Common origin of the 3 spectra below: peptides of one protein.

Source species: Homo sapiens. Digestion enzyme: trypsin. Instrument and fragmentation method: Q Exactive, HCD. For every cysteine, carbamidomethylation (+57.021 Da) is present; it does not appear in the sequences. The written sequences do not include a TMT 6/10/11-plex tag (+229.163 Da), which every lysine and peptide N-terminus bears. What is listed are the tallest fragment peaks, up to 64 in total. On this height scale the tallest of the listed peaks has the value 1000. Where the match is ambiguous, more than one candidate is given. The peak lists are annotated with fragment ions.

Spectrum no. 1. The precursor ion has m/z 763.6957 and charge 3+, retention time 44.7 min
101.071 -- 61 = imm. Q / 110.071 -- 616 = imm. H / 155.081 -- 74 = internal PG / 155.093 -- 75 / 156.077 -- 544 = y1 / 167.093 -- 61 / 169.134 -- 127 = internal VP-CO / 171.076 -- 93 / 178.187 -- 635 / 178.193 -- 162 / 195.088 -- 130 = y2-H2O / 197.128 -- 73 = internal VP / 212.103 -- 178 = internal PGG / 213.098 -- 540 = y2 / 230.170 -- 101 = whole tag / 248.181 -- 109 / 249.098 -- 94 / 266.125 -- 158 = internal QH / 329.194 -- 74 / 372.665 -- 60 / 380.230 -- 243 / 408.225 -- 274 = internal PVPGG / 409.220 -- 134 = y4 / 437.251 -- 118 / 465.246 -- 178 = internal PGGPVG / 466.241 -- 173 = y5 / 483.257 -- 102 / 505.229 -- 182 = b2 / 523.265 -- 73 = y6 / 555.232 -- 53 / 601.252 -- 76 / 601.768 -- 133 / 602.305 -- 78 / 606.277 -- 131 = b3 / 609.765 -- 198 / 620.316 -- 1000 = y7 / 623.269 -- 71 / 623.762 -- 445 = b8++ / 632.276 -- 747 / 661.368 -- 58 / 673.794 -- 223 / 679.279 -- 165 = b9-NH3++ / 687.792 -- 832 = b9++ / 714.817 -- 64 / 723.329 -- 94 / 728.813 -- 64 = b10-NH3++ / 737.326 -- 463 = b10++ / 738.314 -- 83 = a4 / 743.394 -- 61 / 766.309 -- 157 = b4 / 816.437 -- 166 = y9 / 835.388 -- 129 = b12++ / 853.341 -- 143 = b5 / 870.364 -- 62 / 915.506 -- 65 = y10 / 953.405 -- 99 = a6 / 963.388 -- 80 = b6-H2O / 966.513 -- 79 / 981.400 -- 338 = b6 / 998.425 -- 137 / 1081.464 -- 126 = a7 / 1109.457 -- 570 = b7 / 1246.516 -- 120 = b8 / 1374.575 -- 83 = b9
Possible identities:
  CDTCSQQHQVPVPGGPVGH	secure, 99%

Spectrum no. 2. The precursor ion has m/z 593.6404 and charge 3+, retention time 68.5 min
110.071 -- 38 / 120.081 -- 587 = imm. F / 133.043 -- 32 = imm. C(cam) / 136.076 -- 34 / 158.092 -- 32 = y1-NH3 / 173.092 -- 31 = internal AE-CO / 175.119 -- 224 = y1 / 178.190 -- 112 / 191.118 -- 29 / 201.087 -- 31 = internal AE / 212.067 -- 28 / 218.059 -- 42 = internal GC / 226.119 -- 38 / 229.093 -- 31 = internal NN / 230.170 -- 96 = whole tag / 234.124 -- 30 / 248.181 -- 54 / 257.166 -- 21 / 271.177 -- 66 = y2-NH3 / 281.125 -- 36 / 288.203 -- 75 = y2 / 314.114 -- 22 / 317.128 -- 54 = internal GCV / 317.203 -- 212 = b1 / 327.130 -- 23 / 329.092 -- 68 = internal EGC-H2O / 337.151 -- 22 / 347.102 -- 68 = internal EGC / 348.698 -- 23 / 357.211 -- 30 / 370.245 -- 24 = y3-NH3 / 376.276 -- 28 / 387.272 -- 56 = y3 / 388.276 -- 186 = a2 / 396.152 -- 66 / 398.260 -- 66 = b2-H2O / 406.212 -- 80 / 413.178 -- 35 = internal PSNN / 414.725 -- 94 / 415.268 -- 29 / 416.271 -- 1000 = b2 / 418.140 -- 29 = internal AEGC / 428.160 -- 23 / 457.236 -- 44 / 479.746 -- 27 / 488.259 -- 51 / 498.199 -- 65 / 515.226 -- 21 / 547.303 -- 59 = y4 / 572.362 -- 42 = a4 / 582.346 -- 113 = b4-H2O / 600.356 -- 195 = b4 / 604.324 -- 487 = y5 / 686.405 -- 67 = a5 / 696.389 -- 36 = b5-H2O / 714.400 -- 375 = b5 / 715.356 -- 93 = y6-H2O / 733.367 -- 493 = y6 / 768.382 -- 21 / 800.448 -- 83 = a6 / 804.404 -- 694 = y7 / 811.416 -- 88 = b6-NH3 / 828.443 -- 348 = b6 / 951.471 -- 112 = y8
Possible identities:
  SVPSNNFAEGCVLR	secure, 99%

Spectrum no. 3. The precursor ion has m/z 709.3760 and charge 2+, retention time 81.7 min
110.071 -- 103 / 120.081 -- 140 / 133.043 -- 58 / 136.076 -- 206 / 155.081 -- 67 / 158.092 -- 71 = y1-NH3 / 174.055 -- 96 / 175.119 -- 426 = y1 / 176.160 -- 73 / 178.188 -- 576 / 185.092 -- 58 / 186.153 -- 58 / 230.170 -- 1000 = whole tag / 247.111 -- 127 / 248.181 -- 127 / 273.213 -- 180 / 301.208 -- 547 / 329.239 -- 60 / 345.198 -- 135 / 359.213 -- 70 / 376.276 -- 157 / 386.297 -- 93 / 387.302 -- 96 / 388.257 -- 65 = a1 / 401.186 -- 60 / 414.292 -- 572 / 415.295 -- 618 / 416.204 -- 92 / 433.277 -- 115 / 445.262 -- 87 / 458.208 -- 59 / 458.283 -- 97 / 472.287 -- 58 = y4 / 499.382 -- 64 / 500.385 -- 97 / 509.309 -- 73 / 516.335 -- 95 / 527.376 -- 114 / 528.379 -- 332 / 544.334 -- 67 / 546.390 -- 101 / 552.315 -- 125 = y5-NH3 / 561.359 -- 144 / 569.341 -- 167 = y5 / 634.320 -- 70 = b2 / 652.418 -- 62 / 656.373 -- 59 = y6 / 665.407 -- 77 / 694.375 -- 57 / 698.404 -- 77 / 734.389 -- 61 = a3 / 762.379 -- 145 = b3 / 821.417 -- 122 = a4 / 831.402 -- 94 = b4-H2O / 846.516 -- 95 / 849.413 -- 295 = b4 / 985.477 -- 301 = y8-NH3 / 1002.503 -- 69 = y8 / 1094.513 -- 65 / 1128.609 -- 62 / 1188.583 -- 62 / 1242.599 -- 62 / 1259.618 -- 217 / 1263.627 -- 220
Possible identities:
  WW(diox)QSPPLSR	probable, 90%

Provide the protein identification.
Laminin subunit alpha-5 (LAMA5, O15230).